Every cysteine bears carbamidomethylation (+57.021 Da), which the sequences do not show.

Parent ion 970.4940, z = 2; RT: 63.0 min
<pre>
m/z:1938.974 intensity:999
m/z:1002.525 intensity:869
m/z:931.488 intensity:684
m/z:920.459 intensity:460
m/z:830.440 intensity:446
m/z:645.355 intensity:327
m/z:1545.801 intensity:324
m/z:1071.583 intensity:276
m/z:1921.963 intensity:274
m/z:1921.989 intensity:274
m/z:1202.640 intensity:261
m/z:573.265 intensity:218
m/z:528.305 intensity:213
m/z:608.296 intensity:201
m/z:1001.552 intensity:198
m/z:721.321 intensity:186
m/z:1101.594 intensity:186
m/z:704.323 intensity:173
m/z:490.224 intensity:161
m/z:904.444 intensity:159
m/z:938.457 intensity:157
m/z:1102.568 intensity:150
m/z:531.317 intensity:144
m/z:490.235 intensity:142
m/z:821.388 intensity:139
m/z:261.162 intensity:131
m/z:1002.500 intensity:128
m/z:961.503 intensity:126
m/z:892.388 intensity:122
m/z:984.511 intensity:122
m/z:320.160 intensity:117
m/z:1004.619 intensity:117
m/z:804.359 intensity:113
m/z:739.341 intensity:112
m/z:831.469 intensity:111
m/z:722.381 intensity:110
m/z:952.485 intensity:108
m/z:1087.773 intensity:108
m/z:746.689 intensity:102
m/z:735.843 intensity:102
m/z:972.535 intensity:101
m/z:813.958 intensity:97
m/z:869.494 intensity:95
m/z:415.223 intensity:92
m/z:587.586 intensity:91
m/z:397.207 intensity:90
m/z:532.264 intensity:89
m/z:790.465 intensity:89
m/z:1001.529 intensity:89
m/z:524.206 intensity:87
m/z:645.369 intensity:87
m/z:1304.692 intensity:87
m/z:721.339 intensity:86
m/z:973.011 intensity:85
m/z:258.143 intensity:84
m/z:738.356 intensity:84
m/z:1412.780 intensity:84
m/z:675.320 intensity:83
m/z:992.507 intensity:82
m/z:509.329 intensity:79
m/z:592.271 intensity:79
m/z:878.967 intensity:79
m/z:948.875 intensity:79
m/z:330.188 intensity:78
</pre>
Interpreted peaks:
532.264,y4
645.355,y5
830.440,y8
931.488,y9
1002.525,y10
1101.594,y11
1202.640,y12
261.162,b2
490.235,b4
738.356,b6
938.457,b8
984.511,y10-H2O
721.321,b6-NH3
821.388,b7-H2O
920.459,b8-H2O
961.503,prec-H2O 2+
Top hit: FLNDFTTVATGGAILDER (99%)
Modifications: none
Chemical formula: C86H134N22O29
Calculated monoisotopic mass: 1938.9687 Da
Precursor mass error: +2.4 ppm
Cleavages seen: 9 of 17
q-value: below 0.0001
Order not fixed by the main ion series: F1-L2, N3-D4, F5-T6, G11-A13, L15-R18

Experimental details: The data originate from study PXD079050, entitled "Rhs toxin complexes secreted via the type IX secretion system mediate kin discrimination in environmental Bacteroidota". Organism of origin: Chryseobacterium nematophagum. Sample conditions: material: culture supernatant (secreted proteins); genotype: wild type; time: overnight culture; extract: TCA precipitation. Digestion of the proteins employed trypsin. Mass spectrometer: timsTOF HT.